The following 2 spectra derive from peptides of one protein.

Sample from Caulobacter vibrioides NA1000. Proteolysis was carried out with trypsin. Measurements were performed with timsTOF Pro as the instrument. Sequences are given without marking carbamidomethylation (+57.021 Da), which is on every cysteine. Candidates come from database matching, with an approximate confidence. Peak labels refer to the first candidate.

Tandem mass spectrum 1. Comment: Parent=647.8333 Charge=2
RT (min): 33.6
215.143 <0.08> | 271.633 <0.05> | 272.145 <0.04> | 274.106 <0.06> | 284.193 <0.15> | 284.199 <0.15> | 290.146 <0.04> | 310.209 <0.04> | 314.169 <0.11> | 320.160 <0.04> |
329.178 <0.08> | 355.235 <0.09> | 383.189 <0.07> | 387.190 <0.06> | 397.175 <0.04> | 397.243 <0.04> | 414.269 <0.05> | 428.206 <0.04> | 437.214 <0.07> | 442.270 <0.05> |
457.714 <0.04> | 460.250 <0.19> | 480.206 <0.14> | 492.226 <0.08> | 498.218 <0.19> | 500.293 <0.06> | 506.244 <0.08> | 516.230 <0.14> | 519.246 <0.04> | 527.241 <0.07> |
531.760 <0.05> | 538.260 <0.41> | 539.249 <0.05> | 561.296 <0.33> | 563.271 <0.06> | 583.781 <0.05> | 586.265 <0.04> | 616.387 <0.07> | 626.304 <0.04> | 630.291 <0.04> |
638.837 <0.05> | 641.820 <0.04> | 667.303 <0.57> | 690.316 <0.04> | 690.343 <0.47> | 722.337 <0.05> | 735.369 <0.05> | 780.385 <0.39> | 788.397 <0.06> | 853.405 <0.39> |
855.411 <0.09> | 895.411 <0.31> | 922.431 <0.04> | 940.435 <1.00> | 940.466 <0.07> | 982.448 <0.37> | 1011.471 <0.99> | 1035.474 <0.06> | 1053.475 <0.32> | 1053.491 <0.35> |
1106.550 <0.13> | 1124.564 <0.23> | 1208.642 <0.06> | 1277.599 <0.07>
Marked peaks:
290.146 y2
460.250 y4
561.296 y5
690.343 y6
853.405 y7
940.435 y8
1011.471 y9
506.244 y9²⁺
1124.564 y10
284.199 b3
355.235 b4
442.270 b5
922.431 y8-H2O
1106.550 y10-H2O
414.269 a5
638.837 precursor-H2O²⁺
387.190 int(TGLD)
Leading candidate: GLIASYETGLDR
How sure: secure, 99%
Other contenders: -

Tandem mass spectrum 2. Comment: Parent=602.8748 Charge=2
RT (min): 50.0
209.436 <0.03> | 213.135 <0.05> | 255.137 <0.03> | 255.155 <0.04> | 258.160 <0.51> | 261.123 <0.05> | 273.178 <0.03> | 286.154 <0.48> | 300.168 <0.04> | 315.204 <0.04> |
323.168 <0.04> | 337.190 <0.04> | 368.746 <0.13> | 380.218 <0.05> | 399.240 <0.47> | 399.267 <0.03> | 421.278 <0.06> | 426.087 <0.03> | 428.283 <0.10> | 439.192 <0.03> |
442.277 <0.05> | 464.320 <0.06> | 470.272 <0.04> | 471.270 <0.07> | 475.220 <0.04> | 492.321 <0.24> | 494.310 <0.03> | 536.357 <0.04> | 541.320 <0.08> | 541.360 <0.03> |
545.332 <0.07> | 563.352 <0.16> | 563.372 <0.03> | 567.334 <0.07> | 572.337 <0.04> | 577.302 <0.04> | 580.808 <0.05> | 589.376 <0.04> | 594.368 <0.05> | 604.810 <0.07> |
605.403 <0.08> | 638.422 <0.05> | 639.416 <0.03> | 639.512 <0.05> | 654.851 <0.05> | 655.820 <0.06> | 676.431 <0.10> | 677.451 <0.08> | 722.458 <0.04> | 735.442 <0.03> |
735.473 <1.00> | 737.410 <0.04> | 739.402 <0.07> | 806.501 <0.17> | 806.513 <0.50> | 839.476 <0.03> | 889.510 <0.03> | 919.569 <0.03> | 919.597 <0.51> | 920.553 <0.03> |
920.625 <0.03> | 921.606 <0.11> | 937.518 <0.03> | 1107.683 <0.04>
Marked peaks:
315.204 y3
428.283 y4
541.360 y5
638.422 y6
735.473 y7
806.513 y8
919.597 y9
286.154 b2
399.240 b3
470.272 b4
567.334 b5
258.160 a2
442.277 a4
594.368 precursor-NH3²⁺
300.168 int(WL)
421.278 int(PPLL)
492.321 int(PPLLA)
Leading candidate: VWLAPPLLAPK
How sure: secure, 99%
Other contenders: -

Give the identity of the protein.
2-oxoacid ferredoxin oxidoreductase Vor (vor, A0A0H3CCR2).

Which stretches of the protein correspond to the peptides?
VWLAPPLLAPK (1027-1037), GLIASYETGLDR (1085-1096).

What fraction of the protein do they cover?
covered=23; length=1146 residues; coverage=2%